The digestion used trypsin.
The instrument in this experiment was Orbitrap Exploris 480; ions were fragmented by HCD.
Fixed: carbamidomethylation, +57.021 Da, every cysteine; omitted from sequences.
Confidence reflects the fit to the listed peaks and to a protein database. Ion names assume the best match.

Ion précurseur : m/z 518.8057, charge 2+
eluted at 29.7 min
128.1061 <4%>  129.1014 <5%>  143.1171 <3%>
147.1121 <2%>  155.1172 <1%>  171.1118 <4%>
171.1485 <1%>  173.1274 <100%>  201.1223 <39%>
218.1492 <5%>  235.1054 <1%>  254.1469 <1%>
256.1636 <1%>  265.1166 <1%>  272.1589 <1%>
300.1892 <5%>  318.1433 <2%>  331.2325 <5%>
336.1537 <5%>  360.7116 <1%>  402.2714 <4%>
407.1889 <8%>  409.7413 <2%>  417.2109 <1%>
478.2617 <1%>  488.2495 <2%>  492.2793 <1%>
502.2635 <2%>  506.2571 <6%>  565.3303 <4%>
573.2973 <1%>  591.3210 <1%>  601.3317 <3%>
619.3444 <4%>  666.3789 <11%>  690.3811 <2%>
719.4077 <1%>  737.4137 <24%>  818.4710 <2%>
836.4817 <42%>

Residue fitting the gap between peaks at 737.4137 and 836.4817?
Spacing 99.0680 -> valine (V), residue mass 99.0684.

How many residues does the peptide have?
10 residues long.

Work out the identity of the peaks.
  129.1014 y1-H2O
  143.1171 internal VA-CO
  147.1121 y1
  171.1118 internal VA
  173.1274 a2
  201.1223 b2
  218.1492 y2
  235.1054 internal YA
  254.1469 internal VAT-H2O
  256.1636 internal AIA
  265.1166 internal TY
  272.1589 internal VAT
  300.1892 b3
  318.1433 internal ATY-H2O
  331.2325 y3
  336.1537 internal ATY
  402.2714 y4
  407.1889 internal ATYA
  409.7413 y8-H2O++
  565.3303 y5
  666.3789 y6
  719.4077 y7-H2O
  737.4137 y7
  818.4710 y8-H2O
  836.4817 y8

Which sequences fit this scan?
1) TVVATYAIAK - secure

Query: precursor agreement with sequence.
Computed m/z 518.8055, giving +0.4 ppm error.

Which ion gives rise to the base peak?
What appears at m/z 173.1274 is a2, namely the first 2 residues (TV), charge 1+, minus CO.

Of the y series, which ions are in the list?
y1, y2, y3, y4, y5, y6, y7 and y8.